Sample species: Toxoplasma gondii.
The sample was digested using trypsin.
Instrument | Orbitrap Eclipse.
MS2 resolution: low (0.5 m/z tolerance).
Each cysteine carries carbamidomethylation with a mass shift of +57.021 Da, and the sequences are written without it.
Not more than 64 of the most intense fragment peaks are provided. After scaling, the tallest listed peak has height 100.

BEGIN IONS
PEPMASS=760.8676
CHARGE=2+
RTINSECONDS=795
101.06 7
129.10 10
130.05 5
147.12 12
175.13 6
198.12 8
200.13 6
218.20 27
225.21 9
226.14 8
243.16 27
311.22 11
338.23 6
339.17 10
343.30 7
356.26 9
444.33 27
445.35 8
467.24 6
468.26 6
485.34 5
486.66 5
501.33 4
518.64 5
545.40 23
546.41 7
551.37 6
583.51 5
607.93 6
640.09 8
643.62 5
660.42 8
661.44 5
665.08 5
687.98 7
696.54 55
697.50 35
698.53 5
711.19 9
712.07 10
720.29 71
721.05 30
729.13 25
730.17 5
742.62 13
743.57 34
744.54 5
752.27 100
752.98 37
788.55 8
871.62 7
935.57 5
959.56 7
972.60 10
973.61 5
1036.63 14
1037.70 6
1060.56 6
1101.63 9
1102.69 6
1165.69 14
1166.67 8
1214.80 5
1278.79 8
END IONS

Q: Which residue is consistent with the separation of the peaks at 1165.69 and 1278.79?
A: Taking the difference yields 113.10, in agreement with leucine or isoleucine (L/I), residue mass 113.08.

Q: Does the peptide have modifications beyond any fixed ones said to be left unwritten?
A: Yes (oxidation on M6).

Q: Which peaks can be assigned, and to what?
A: 101.06 -> a1; 129.10 -> y1-H2O; 147.12 -> y1; 200.13 -> y2-H2O; 218.20 -> y2; 225.21 -> b2-H2O; 243.16 -> b2; 338.23 -> b3-H2O; 339.17 -> b3-NH3; 356.26 -> b3; 444.33 -> y4; 445.35 -> y4 isotope; 467.24 -> b4-H2O; 485.34 -> b4; 545.40 -> y5; 546.41 -> y5 isotope; 583.51 -> y10^2+; 640.09 -> y11^2+; 660.42 -> y6; 752.27 -> parent-H2O^2+; 788.55 -> y7; 935.57 -> y8; 959.56 -> b8-NH3; 1036.63 -> y9; 1037.70 -> y9 isotope; 1060.56 -> b9-NH3; 1165.69 -> y10; 1166.67 -> y10 isotope; 1278.79 -> y11

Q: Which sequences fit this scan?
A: QNIETM(+15.99)KDTPEAK
Conf.: firm
Not ruled out: none close

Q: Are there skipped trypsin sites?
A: The missed-cleavage count is 1, with no cut after K7.

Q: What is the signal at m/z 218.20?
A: It is y2 at m/z 218.20: the last 2 residues (AK), charge 1+.